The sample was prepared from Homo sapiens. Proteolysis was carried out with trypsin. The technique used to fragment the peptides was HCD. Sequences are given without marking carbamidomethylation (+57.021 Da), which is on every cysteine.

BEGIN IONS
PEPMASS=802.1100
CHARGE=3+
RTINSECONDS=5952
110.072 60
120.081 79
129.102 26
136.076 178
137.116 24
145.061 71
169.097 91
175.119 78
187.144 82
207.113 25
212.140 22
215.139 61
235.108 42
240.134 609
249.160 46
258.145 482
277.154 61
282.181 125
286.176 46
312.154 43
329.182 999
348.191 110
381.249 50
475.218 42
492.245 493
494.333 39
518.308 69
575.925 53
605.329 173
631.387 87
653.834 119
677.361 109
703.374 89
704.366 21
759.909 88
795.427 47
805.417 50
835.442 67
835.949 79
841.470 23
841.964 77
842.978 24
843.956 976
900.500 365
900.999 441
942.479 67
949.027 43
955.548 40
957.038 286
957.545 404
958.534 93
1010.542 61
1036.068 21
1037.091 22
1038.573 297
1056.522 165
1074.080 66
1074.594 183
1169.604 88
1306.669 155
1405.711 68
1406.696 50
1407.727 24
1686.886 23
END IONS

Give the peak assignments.
175.119: y1 +R
677.361: y5
805.417: y6 +Q
942.479: y7 +H
1056.522: y8 +N
1169.604: y9 +I
1306.669: y10 +H
653.834: y10++
703.374: y11++ +V
759.909: y12++ +I
795.427: y13++ +A
843.956: y14++ +P
900.500: y15++ +L
957.038: y16++ +L
1038.573: y17++ +Y
145.061: b1 +(+43.01)-T
258.145: b2 +L
329.182: b3 +A
492.245: b4 +Y
605.329: b5 +L
835.442: y14-NH3++
240.134: b2-H2O
169.097: int(PA)
207.113: int(AY-CO)
235.108: int(AY)
249.160: int(YL-CO)
277.154: int(YL)
282.181: int(LPA)
348.191: int(LAY)
381.249: int(PAIV)
518.308: int(PAIVH)
110.072: imm. H
136.076: imm. Y
835.949: y14-NH3++ isotope
900.999: y15++ isotope
957.545: y16++ isotope

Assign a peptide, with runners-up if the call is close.
  (+43.01)-TLAYLLPAIVHINHQPYLER, probability 99%